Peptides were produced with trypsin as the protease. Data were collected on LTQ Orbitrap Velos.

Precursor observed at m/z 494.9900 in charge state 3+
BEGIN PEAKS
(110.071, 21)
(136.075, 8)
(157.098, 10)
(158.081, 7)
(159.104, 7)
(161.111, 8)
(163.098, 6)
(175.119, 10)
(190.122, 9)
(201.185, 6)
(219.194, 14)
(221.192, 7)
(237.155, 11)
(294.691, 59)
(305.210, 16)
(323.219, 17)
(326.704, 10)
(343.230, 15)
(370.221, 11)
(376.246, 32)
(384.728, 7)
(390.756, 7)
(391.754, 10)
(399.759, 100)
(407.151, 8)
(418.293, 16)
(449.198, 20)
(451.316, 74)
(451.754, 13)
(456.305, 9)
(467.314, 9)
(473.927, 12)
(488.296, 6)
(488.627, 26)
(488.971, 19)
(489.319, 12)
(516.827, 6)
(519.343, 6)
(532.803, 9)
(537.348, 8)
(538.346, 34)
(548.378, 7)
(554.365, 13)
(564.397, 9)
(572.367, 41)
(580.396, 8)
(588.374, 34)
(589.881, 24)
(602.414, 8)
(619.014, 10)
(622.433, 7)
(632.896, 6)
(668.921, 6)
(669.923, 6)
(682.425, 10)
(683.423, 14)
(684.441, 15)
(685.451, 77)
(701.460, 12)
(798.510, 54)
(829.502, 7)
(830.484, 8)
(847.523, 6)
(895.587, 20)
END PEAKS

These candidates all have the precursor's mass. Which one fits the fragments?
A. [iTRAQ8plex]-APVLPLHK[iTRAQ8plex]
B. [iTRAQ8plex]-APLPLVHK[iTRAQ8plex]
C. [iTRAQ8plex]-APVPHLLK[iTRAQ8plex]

A, peptide [iTRAQ8plex]-APVLPLHK[iTRAQ8plex]. Per candidate, the matched b and y ions number 13 for A, 7 for B and 7 for C.

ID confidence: 0.99
Ion assignments:
110.07	H immonium
294.69	y2++
305.21	tag ion
376.25	b1
399.76	y4++
451.32	y1
456.31	y5++
489.32	precursor-NH3+++
516.83	b7++
554.37	y7++
572.37	b3
588.37	y2
685.45	b4
701.46	y3
798.51	y4
895.59	b6